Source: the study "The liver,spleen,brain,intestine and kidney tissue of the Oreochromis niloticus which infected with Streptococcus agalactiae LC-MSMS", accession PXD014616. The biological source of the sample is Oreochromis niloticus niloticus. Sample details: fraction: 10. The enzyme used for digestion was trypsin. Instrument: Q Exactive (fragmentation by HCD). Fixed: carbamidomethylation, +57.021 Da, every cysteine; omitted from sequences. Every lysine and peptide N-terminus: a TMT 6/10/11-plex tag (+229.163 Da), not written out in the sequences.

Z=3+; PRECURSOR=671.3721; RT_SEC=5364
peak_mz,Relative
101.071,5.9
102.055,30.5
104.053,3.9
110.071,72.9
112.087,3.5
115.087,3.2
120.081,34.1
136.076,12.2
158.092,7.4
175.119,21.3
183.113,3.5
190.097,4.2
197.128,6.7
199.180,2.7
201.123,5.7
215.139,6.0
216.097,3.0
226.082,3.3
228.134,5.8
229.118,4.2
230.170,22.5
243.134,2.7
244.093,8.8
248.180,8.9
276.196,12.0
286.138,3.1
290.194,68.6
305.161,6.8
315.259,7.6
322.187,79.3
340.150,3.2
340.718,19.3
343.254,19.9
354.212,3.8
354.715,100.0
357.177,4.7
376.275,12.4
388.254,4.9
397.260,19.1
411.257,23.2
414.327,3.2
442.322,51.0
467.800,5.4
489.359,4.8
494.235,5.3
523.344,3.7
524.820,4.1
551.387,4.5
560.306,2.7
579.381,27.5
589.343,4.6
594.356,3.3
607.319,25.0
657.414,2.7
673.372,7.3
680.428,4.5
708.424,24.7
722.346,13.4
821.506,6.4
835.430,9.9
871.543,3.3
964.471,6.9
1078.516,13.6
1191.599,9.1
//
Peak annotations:
y1 175.12
y2 322.19
y4 494.24
y5 607.32
y6 722.35
y7 835.43
y8 964.47
y9 1078.52
y10 1191.60
b1 343.25
b2 442.32
b3 579.38
b3(2+) 290.19
b4 708.42
b4(2+) 354.72
b5 821.51
b5(2+) 411.26
b6(2+) 467.80
b7(2+) 524.82
b8(2+) 589.34
y1-17 158.09
y2-17 305.16
a1 315.26
a2 414.33
a3 551.39
a4 680.43
int. LD-28 201.12
int. EI-28 215.14
int. NE-28 216.10
int. NE-18 226.08
int. LN 228.13
int. LD 229.12
int. EI 243.13
int. NE 244.09
int. DLG 286.14
int. LNE 357.18
E immonium 102.06
H immonium 110.07
R-17 immonium 112.09
F immonium 120.08
tag ion 230.17
Candidate: IVHEILNELDLGDFR
Conf.: secure
Modified residues: only the fixed ones
Calculated monoisotopic mass: 2011.0941 Da
Precursor mass error: +0.2 ppm
Explained intensity: 83%
Backbone bonds with an ion: 13 of 14
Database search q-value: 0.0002
From protein: histidine--tRNA ligase (HARS2, A0A669DEM4)
Organism: Oreochromis niloticus
Precursor neutral mass: 2011.094 Da